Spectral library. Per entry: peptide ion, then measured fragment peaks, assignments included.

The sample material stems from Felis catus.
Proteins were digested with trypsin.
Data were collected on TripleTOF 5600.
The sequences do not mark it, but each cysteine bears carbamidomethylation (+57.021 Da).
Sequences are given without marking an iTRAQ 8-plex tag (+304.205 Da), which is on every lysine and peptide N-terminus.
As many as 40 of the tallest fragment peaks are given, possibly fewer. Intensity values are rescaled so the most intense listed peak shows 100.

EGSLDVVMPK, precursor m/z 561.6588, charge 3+
104.053 4 imm M
139.087 3
141.094 3
143.105 7
145.105 7
147.110 3
149.117 3
187.107 2
201.106 3
201.184 17
203.184 6
205.190 6
215.123 3
219.195 12
221.195 5
223.201 4
229.118 3 int(LD)
233.133 3
284.179 3
305.212 6 whole tag
406.256 3 a1
434.254 18 b1
451.318 31 y1
491.276 6 b2
520.305 3
547.368 3
548.370 61 y2
550.307 4
578.310 16 b3
580.360 4
663.384 2
679.407 4 y3
691.393 7 b4
727.416 2
805.417 6
806.419 100 b5
842.332 8
877.490 4 a6
905.487 37 b6
1004.557 13 b7
Est. probability: 99%

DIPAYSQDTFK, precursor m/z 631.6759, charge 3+
136.076 41 imm Y
141.099 6
143.105 5
145.103 6
147.110 3
149.117 2
169.097 7 int(PA)
199.070 2
201.183 13
203.185 5
205.190 7
216.097 7 int(SQ)
219.195 8
221.131 3
221.193 4
223.108 2
223.199 4
244.093 3 int(QD)
305.211 3 whole tag
314.098 3
322.233 3
331.126 4 int(SQD)
332.162 3
419.236 3
420.237 100 b1
451.314 30 y1
505.326 11 a2
532.320 3
533.320 65 b2
598.382 19 y2
673.395 5
673.422 9
699.430 12 y3
701.409 48 b4
814.445 8
814.476 3
836.482 5 a5
864.434 2
864.464 6 b5
864.489 5
Est. probability: 99%

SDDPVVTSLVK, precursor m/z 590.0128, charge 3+
136.077 5
139.088 4
143.106 11
145.105 8
147.111 4
173.127 7
201.127 6
201.184 20
203.183 9
205.191 10
219.194 12
221.194 6
223.197 5
223.207 5
252.137 4
305.212 8 whole tag
360.179 11
392.233 5
420.240 5
451.315 50 y1
507.271 22 b2
550.376 27
550.395 25 y2
604.291 9 b3-H2O
622.294 100 b3
663.466 9 y3
719.318 6
719.353 17 b4
762.397 4
790.415 7
790.441 5
818.397 38
818.423 47 b5
818.450 8
819.439 5
851.556 5 y5
917.461 5
917.485 7 b6
917.508 4
1088.553 4
Est. probability: 98%

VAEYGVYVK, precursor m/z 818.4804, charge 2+
136.076 6 imm Y
139.086 4
141.094 4
143.105 13
145.105 13
201.183 24
203.184 6
205.191 6
219.194 16
221.194 5
223.201 5
304.228 4
305.212 13 whole tag
376.287 7 a1
404.281 50 b1
451.317 27 y1
475.317 17 b2
550.388 9 y2
576.366 4 a3
604.359 24 b3
713.425 4
713.450 13 y3
767.424 13 b4
824.445 19 b5
869.540 9 y5
923.485 7
923.513 21 b6
923.541 4
1032.603 10 y6
1086.582 20 b7
1161.632 6 y7
1185.629 8
1185.670 7
1232.662 18
1232.701 11
1331.753 45
1331.798 6
1417.785 8
1493.866 4
1635.957 100 p
Est. probability: 99%

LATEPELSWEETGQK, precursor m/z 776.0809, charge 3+
130.066 14
132.081 8
139.087 8
141.094 7
143.105 8
145.104 7
147.110 7
159.092 72 imm W
199.109 8 int(EP-CO)
201.184 13
203.185 12
205.191 11
219.195 11
221.195 9
223.201 8
227.103 20 int(EP)
246.124 9 int(SW-CO)
274.119 11 int(SW)
305.210 13 whole tag
316.130 8
409.207 9
418.293 47 b1
451.315 41 y1
489.331 34 b2
562.336 7
572.367 15 b3-H2O
579.369 8 y2
590.379 18 b3
636.395 35 y3
691.428 8 a4
701.415 12 b4-H2O
719.420 100 b4
737.440 25 y4
848.468 8 y5-H2O
866.488 17 y5
945.513 59 b6
995.528 14 y6
1058.604 22 b7
1127.617 36 b8-H2O
1145.631 22 b8
Est. probability: 99%

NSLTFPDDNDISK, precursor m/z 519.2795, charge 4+
110.073 14
129.101 16
136.075 37
145.100 16
147.067 31
149.116 13
153.108 13
175.119 36
201.183 46
203.183 22
205.192 34
213.090 18
219.196 35
221.085 13
221.126 14
221.197 15
223.203 16
281.052 100
305.212 24 whole tag
326.970 31
328.117 16
418.288 12
419.256 37 b1
434.264 13
451.303 22
451.319 47 y1
488.267 19
488.286 18
506.272 24
506.289 28 b2
538.339 43
538.357 52 y2
540.164 15
557.180 37 int(PDDND)
619.354 16
619.370 14 b3
651.431 13 y3
702.407 34 b4-H2O
720.419 14 b4
734.362 17
Est. probability: 99%